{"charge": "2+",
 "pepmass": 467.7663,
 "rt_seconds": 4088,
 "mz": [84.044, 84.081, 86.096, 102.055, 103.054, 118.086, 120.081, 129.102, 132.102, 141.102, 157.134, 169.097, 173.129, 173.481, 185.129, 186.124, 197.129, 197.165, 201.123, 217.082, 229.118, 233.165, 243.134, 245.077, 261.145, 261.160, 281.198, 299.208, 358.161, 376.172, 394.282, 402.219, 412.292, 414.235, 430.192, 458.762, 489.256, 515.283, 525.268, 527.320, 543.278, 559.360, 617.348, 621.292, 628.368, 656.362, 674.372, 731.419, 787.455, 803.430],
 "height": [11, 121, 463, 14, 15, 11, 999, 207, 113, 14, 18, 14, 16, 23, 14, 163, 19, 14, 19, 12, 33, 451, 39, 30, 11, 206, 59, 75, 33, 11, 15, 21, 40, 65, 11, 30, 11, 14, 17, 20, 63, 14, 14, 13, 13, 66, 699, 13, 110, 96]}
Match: FLGKIDEL [0.99]
Chemical formula: C44H71N9O13; Calculated monoisotopic mass: 933.5171 Da; Precursor error: +1.0 ppm; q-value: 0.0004; Source protein: Serine/arginine-rich splicing factor 11 (SRSF11, Q05519); Location: 55-62; Species: Homo sapiens; Neutral mass: 933.518 Da; Residues whose order the peaks leave open: none
Fragment assignments: 120.081: imm. F, 674.372: y6, 86.096: imm. L/I, 233.165: a2, 261.160: b2, 186.124: internal-GK, 84.081: imm. K-NH3, 132.102: y1, 787.455: y7, 803.430: b7, 299.208: internal-LGK, 656.362: y6-H2O, 414.235: internal-GKID, 412.292: internal-LGKI, 243.134: y2-H2O, 229.118: internal-ID, 358.161: y3-H2O, 458.762: parent-H2O 2+, 245.077: internal-DE, 402.219: b7 2+, 201.123: internal-ID-CO, 617.348: y5, 102.055: imm. E, 559.360: b5, 217.082: internal-DE-CO, 376.172: y3, 489.256: y4, 84.044: imm. E-H2O, 261.145: y2

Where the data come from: The sample material stems from Homo sapiens. The sample: run type: fraction series; strain: SK-N-MC expressing HLA-A*02:01; material: cells; health: Ewing sarcoma; treatment: interferon gamma; dose: 100 IU/mL; time: 24 h; extract: HLA class I peptides (bb7.2 immunoprecipitation); fraction: 3. The experiment did not involve protease digestion of the sample. The measurements used Orbitrap Fusion as the mass spectrometer and HCD for fragmentation.